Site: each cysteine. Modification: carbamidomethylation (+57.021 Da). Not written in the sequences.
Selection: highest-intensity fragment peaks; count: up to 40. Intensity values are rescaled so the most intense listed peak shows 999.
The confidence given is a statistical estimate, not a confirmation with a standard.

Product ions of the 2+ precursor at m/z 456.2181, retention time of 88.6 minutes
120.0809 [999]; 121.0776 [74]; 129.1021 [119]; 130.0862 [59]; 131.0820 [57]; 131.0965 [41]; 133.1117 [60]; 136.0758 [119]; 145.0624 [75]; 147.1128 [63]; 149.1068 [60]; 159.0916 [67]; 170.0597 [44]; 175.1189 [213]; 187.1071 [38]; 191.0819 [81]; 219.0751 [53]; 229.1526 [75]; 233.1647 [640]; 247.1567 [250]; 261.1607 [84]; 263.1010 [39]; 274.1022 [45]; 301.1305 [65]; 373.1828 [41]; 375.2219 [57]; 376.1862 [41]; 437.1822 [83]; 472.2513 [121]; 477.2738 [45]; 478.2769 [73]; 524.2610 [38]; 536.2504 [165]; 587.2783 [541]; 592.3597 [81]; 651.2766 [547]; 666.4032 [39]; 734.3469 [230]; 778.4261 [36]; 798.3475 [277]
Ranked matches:
1. LFDVM[+15.9949]DR	99%
Elemental formula: C39H62N10O13S
Calculated monoisotopic mass: 910.4219 Da
Precursor error: -0.2 ppm
Intensity explained: 69%
Backbone bonds with an ion: 5 of 6
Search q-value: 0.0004
Observed mass: 910.422 Da
Peak annotations: immonium F at 120.0809 | y1 at 175.1189 | a2 at 233.1647 | b2 at 261.1607 | int. FD at 263.1010 | y3-CH4SO at 373.1828 | b3 at 376.1862 | y3 at 437.1822 | y4-CH4SO at 472.2513 | y4 at 536.2504 | y5-CH4SO at 587.2783 | y5 at 651.2766 | y6-CH4SO at 734.3469 | y6 at 798.3475

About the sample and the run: The specimen is from Physcomitrium patens. Sample details: material: protonema; treatment: high light; time: 1 h; mixed genotypes: wild type background (plastid roGFP2 sensor line) and gr1 knockout. enzyme=trypsin. Run on Q Exactive, fragmented with HCD.